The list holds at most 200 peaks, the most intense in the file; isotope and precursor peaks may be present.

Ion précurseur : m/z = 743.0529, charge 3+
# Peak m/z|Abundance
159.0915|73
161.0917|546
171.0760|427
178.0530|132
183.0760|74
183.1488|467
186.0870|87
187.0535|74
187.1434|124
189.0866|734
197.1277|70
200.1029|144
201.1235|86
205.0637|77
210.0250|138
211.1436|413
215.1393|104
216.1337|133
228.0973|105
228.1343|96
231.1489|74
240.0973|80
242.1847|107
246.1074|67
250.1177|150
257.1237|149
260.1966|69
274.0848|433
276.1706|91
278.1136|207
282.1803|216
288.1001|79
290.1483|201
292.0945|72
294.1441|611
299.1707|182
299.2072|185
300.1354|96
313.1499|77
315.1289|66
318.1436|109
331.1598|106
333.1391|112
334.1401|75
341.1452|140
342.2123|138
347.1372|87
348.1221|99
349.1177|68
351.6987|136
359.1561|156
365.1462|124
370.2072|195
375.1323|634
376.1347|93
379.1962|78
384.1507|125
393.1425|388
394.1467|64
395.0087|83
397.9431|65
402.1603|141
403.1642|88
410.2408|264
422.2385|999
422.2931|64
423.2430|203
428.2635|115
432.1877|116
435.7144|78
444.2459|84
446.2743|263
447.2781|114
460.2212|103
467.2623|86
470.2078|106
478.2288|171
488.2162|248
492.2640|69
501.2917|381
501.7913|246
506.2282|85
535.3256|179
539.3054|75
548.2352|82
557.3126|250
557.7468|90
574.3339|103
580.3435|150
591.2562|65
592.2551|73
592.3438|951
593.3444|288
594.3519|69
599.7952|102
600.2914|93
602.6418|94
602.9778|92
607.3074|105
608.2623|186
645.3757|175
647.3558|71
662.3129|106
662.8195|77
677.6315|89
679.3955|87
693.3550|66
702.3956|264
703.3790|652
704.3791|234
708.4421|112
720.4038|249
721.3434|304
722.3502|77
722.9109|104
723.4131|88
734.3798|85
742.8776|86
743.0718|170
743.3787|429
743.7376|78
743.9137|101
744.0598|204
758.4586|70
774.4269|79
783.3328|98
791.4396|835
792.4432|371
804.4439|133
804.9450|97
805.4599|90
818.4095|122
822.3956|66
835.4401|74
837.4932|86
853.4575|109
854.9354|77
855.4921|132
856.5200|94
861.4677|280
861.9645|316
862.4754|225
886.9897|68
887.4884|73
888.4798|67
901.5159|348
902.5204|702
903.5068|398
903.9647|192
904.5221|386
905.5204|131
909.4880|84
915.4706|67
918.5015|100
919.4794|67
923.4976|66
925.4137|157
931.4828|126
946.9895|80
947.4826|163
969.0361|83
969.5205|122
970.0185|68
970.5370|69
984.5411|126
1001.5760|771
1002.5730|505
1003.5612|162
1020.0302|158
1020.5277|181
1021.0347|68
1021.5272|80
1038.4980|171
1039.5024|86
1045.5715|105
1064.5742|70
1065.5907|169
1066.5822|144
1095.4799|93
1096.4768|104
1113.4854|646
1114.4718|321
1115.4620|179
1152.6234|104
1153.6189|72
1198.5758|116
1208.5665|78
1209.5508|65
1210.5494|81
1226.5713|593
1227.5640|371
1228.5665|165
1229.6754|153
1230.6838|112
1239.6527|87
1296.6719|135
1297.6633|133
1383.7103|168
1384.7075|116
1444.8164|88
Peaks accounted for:
294.1441 y2
422.2385 y3
535.3256 y4
592.3438 y5
720.4038 y6
791.4396 y7
904.5221 y8
1001.5760 y9
501.2917 y9++
1229.6754 y11
679.3955 y12++
1444.8164 y13
722.9109 y13++
804.4439 y14++
861.4677 y15++
1020.0302 y18++
189.0866 b2
292.0945 b3
393.1425 b4
506.2282 b5
783.3328 b7
1113.4854 b10
1226.5713 b11
662.3129 b12++
818.4095 b15++
703.3790 y6-NH3
984.5411 y9-NH3
909.4880 y16-NH3++
171.0760 b2-H2O
274.0848 b3-H2O
375.1323 b4-H2O
488.2162 b5-H2O
1095.4799 b10-H2O
1208.5665 b11-H2O
1209.5508 b11-NH3
161.0917 a2
365.1462 a4
478.2288 a5
1198.5758 a11
183.1488 int LP-CO
186.0870 int QG
187.0535 int TC-H2O
187.1434 int TI-CO
197.1277 int TI-H2O
200.1029 int AQ
205.0637 int TC
211.1436 int LP
215.1393 int TI
216.1337 int SK
228.1343 int IN
242.1847 int IK
250.1177 int NY-CO
257.1237 int AQG
276.1706 int KF
278.1136 int NY
282.1803 int PLA
299.1707 int QGI
299.2072 int GIK
313.1499 int SKD-H2O
331.1598 int SKD
370.2072 int LAQG
379.1962 int YSK
410.2408 int PLAQ
432.1877 int CTIN
444.2459 int SKDL
446.2743 int GIKF
467.2623 int PLAQG
580.3435 int PLAQGI
376.1347 b4-H2O isotope
394.1467 b4 isotope
423.2430 y3 isotope
447.2781 int GIKF isotope
501.7913 y9++ isotope
593.3444 y5 isotope
594.3519 y5 2nd isotope
662.8195 b12++ isotope
704.3791 y6-NH3 isotope
723.4131 y13++ isotope
792.4432 y7 isotope
804.9450 y14++ isotope
861.9645 y15++ isotope
905.5204 y8 isotope
1002.5730 y9 isotope
1020.5277 y18++ isotope
1021.0347 y18++ 2nd isotope
1096.4768 b10-H2O isotope
1210.5494 b11-NH3 isotope
1227.5640 b11 isotope
1228.5665 b11 2nd isotope
1230.6838 y11 isotope
Putative peptide: STCTINYSKDLPLAQGIKFQ
Confidence in the match: 0.99
Not ruled out: none in contention
Modified residues: none | Elemental formula: C99H159N25O31S | Theoretical neutral mass: 2226.1355 Da | Cleavages seen: 17 of 19 | Source protein: Alpha-aminoadipic semialdehyde dehydrogenase (ALDH7A1, P49419) | Residues: 520-539 | Measured neutral mass: 2226.137 Da

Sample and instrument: The study covers Homo sapiens and Mus musculus. Proteolysis: trypsin. Data acquired on Q Exactive.